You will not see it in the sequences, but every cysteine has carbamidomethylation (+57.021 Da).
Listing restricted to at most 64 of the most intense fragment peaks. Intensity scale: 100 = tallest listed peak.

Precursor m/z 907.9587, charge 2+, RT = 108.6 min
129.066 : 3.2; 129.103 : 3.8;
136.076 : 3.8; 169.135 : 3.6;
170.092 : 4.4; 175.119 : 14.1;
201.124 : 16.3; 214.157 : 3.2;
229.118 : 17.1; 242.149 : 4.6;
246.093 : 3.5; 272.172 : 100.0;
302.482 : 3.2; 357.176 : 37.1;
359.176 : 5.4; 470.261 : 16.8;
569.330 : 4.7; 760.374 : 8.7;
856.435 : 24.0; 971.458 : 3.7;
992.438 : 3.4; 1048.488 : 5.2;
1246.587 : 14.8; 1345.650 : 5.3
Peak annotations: 175.119 [y1]; 272.172 [y2]; 856.435 [y8]; 971.458 [y9]; 1246.587 [y11]; 1345.650 [y12]; 229.118 [b2]; 357.176 [b3]; 470.261 [b4]; 569.330 [b5]; 201.124 [a2]; 129.066 [internal GA]; 242.149 [internal IQ]
Likeliest peptide: DIQIVFQDPMGALDPR
P(correct): 99%
Mods: none
Elemental formula: C80H127N21O25S
Calculated mass: 1813.9033 Da
Precursor error: -0.2 ppm
Bonds covered: 8 of 15
Measured neutral mass: 1813.903 Da
Order not fixed by the main ion series: D1-I2, F6-Q7, P9-D14

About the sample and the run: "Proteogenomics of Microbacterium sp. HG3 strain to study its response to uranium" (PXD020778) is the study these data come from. Sample source (organism): Microbacterium sp. The peptides result from digestion with trypsin. The mass spectrometer used for acquisition was Q Exactive HF.